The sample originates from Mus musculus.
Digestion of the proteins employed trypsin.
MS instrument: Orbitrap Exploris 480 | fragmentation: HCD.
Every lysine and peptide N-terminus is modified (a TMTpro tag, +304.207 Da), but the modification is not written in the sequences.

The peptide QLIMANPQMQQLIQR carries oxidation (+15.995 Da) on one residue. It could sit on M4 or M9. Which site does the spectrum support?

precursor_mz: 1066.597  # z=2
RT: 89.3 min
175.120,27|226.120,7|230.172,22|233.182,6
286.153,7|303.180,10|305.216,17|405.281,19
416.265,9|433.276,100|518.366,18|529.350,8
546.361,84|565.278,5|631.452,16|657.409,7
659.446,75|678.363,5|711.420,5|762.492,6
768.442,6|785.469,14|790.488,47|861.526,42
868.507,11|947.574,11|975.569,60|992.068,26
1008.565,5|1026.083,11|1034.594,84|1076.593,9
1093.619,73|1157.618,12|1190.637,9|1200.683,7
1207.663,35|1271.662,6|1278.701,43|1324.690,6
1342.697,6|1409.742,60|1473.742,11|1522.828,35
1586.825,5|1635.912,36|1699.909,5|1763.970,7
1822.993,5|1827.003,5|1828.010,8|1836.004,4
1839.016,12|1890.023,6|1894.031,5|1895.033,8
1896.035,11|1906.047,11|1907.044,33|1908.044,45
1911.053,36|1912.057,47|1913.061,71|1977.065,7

Fits M9, not M4: b4 at 790.488, b5 at 861.526 and b6 at 975.569. M9 is the site: QLIMANPQM(+15.99)QQLIQR.

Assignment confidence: very high
Marked peaks:
m/z 175.12: y1
m/z 303.18: y2
m/z 416.27: y3
m/z 529.35: y4
m/z 657.41: y5
m/z 785.47: y6
m/z 1157.62: y9
m/z 1271.66: y10
m/z 1342.70: y11
m/z 1473.74: y12
m/z 1586.83: y13
m/z 1699.91: y14
m/z 433.28: b1
m/z 546.36: b2
m/z 659.45: b3
m/z 790.49: b4
m/z 861.53: b5
m/z 975.57: b6
m/z 1200.68: b8
m/z 286.15: y2-NH3
m/z 768.44: y6-NH3
m/z 868.51: y7-CH4SO
m/z 1093.62: y9-CH4SO
m/z 1207.66: y10-CH4SO
m/z 1278.70: y11-CH4SO
m/z 1409.74: y12-CH4SO
m/z 1522.83: y13-CH4SO
m/z 1635.91: y14-CH4SO
m/z 405.28: a1
m/z 518.37: a2
m/z 631.45: a3
m/z 762.49: a4
m/z 947.57: a6
m/z 1034.59: precursor-CH4SO^2
m/z 226.12: int(PQ)
m/z 305.22: tag ion